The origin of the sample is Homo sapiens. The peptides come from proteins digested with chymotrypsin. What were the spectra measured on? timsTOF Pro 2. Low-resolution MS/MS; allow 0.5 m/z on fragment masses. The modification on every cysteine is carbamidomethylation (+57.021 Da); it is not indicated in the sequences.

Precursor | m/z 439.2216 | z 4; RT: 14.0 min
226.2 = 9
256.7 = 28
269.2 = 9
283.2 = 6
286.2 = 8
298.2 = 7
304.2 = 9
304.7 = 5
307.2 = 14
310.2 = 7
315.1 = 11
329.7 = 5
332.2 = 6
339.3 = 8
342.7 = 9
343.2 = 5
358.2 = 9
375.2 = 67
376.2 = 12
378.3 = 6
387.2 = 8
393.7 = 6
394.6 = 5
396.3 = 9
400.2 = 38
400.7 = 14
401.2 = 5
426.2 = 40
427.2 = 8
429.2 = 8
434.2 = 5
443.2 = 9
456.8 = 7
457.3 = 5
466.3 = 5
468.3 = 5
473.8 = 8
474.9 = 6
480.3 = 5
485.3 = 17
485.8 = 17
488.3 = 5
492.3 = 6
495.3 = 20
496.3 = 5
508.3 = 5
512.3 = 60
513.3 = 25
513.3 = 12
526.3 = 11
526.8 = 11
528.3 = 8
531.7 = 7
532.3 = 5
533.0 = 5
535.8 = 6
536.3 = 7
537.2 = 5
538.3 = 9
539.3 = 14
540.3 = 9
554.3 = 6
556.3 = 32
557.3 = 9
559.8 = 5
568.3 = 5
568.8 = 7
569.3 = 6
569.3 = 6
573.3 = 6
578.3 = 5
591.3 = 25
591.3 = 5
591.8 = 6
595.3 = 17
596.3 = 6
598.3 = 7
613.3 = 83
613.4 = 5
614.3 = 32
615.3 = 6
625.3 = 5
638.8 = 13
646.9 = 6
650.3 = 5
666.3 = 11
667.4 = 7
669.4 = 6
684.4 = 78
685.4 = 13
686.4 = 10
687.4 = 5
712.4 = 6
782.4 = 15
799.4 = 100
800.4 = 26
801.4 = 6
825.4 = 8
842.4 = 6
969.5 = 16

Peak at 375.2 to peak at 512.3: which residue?
The gap is 137.1, which matches histidine (H), residue mass 137.1.

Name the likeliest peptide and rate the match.
  CGPKIQTGLDATHAER	99%

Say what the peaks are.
[(256.7, "y4(2+)"), (286.2, "y2-H2O"), (304.2, "y2"), (307.2, "y5(2+)"), (315.1, "b3"), (342.7, "b6(2+) or y6(2+)"), (358.2, "y3-NH3"), (375.2, "y3"), (376.2, "y3 M+1"), (400.2, "y11(3+) or y7(2+)"), (426.2, "b4-NH3"), (427.2, "b4-NH3 M+1"), (443.2, "b4"), (456.8, "y8(2+)"), (485.3, "y9(2+)"), (495.3, "y4-NH3"), (496.3, "y4-NH3 M+1"), (512.3, "y4"), (513.3, "y4 M+1"), (526.8, "b10-H2O(2+) or y10-H2O(2+)"), (528.3, "a5"), (538.3, "b5-H2O"), (539.3, "b5-NH3"), (556.3, "b5"), (557.3, "b5 M+1"), (595.3, "y5-H2O"), (613.3, "y5"), (666.3, "b6-H2O or y6-H2O"), (684.4, "y6 or b6"), (782.4, "y7-NH3"), (799.4, "y7"), (800.4, "y7 M+1"), (842.4, "b8"), (969.5, "y9")]

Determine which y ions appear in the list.
y2, y3, y4, y5, y7, y8 and y9.

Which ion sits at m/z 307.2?
The ion at m/z 307.2 is y5(2+), corresponding to the last 5 residues (THAER), charge 2+.

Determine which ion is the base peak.
m/z 799.4 represents y7, namely the last 7 residues (DATHAER), charge 1+.